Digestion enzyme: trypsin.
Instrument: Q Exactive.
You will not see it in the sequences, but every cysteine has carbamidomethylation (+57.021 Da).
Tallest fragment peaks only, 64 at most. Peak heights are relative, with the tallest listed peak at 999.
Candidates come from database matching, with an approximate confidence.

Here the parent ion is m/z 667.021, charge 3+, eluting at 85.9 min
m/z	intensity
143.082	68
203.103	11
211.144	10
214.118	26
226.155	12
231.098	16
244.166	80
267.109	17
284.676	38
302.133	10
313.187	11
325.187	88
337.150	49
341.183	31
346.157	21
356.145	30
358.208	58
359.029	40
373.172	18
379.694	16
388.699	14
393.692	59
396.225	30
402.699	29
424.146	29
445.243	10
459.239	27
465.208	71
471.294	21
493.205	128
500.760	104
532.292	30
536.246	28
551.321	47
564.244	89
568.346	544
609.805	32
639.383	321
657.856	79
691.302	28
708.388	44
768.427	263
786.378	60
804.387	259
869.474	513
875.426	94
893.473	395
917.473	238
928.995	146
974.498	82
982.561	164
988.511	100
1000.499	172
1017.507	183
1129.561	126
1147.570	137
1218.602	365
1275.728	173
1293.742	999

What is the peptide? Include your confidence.
[+43.0058]-VAPEEHPTLLTEAPLNPK - 85% / something else - 15%

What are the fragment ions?
143.08: b_1 | 203.10: int(TE-CO) | 211.14: int(PL) | 214.12: b_2 | 226.16: y_2-H2O | 231.10: int(TE) | 244.17: y_2 | 267.11: int(EH) | 284.68: y_5++ | 302.13: int(TEA) | 325.19: int(PLN) | 341.18: y_3-NH3 | 356.15: int(PEE) | 358.21: y_3 | 396.23: int(APLN) | 465.21: int(EHPT) | 471.29: y_4 | 493.21: int(PEEH) | 551.32: y_5-NH3 | 568.35: y_5 | 639.38: y_6 | 691.30: int(PEEHPT) | 768.43: y_7 | 869.47: y_8 | 893.47: y_16++ | 929.00: y_17++ | 982.56: y_9 | 1017.51: b_9 | 1275.73: y_12-H2O | 1293.74: y_12